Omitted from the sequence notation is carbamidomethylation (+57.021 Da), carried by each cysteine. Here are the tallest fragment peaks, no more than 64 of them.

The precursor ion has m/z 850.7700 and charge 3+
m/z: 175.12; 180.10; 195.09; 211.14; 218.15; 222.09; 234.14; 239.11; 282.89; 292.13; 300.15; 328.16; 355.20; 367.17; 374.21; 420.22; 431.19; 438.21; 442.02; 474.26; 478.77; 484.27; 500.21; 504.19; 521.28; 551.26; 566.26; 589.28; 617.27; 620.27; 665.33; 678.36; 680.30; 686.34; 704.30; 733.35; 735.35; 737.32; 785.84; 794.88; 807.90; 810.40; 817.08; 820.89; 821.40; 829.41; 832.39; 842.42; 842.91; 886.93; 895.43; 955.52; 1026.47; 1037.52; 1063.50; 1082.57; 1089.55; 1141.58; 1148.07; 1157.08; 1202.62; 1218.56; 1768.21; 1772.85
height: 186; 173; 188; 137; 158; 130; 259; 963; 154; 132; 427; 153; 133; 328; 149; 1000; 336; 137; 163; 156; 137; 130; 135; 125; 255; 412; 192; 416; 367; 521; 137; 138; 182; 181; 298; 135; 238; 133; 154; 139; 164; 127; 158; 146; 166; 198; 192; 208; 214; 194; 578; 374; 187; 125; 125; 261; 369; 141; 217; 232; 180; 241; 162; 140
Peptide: THQAQVITAETTQADLRPDQQAK
Confidence: very high
Also possible: n/a
Monoisotopic mass: 2549.2834 Da
Explained intensity: 27%
Backbone bonds with an ion: 12 of 22
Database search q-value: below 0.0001
Order taken from the database: T8-Q13, A14-D15, L16-R17, P18-D19, A22-K23
Matched peaks:
m/z 239.11: b2
m/z 300.15: int ADL
m/z 955.52: y8
m/z 367.17: b3
m/z 1148.07: y21-NH3^2+
m/z 886.93: y16^2+
m/z 566.26: b5
m/z 686.34: y6
m/z 218.15: y2
m/z 817.08: y22^3+
m/z 474.26: y4
m/z 328.16: int QAQ
m/z 1141.58: y10
m/z 1772.85: y16
m/z 665.33: b6
m/z 438.21: b4

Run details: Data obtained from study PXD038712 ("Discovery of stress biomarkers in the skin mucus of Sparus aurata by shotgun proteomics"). Biological source: Sparus aurata. Sample details: material: skin mucus; treatment: hypoxia. Proteins were digested with trypsin. The spectra were recorded on Q Exactive.